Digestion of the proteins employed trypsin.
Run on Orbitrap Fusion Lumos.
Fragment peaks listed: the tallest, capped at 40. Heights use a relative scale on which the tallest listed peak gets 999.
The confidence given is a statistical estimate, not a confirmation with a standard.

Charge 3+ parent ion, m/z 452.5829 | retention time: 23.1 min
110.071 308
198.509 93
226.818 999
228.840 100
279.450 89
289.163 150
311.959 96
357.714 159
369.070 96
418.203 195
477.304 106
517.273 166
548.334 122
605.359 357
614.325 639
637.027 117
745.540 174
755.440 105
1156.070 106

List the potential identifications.
(+304.21)-TAAGHPVEGGR
Reliability: 0.99

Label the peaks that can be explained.
289.163: y3 +GGR
418.203: y4 +E
517.273: y5 +V
614.325: y6 +P
477.304: b2 +(+304.21)-TA
548.334: b3 +A
605.359: b4 +G
110.071: immonium H

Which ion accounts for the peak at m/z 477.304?
Ion: b2. m/z: 477.304. Corresponds to the first 2 residues (TA), charge 1+.

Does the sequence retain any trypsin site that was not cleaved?
The peptide contains none.

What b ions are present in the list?
b2, b3 and b4.

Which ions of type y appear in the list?
y3, y4, y5 and y6.